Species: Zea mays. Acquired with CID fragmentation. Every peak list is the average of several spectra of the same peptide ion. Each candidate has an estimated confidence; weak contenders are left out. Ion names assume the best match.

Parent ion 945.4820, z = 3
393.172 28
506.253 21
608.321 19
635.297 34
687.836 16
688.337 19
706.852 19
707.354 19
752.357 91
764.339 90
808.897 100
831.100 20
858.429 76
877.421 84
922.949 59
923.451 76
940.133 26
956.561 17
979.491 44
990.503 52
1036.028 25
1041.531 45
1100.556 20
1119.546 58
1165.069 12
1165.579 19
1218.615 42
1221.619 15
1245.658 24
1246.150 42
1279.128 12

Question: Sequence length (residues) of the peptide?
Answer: 24 residues long.

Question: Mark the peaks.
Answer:
393.172 → y3
506.253 → y4
635.297 → y5
687.836 → b12^2+
688.337 → b12^2+ M+1
752.357 → b13^2+
764.339 → y6
808.897 → b14^2+
858.429 → b15^2+
877.421 → y7
922.949 → b16^2+
923.451 → b16^2+ M+1
956.561 → b9
979.491 → b17^2+
990.503 → y8
1036.028 → b18^2+
1100.556 → b19^2+
1119.546 → y9
1165.069 → b20^2+
1165.579 → b20^2+ M+1
1218.615 → y10
1221.619 → b21^2+
1279.128 → b22^2+

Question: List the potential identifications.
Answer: AVLHIHSVVEEC[+57.0215]EIVELIEEIDMK
Match confidence: 99%

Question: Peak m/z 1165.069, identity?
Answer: The ion observed at m/z 1165.069 is b20^2+. It represents the first 20 residues (AVLHIHSVVEECEIVELIEE), charge 2+.

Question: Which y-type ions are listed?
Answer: y3, y4, y5, y6, y7, y8, y9 and y10.